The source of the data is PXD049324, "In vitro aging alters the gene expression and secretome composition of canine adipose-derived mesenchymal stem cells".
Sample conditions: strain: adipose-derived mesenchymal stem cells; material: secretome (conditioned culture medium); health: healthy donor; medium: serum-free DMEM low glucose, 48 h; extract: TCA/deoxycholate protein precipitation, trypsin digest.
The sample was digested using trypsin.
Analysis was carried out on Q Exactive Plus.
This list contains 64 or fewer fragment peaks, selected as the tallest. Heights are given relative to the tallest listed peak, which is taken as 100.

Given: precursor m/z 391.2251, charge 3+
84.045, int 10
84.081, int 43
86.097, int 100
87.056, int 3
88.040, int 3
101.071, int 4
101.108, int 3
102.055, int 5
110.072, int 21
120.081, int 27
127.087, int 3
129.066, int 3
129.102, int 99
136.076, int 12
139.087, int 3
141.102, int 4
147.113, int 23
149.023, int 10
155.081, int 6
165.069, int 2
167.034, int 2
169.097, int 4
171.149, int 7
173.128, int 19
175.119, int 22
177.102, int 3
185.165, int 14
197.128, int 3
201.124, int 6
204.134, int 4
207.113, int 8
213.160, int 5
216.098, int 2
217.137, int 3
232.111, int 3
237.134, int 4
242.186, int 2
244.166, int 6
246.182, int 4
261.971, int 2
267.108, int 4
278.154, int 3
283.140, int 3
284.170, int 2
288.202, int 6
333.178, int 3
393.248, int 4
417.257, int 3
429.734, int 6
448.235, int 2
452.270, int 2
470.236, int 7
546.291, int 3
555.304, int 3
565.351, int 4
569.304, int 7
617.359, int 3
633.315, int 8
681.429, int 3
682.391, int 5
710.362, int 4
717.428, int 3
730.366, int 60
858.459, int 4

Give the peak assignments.
m/z 84.05: immonium Q-17
m/z 84.08: immonium K-17
m/z 86.10: immonium L/I
m/z 101.07: immonium Q
m/z 101.11: immonium K
m/z 173.13: a2
m/z 175.12: y1
m/z 201.12: b2
m/z 283.14: int(PGQ)
m/z 288.20: y2
m/z 429.73: y7^2
m/z 448.24: y3
m/z 633.32: y5
m/z 730.37: y6
m/z 858.46: y7

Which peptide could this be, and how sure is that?
LSLKPGQC(+57.02)LR - 99%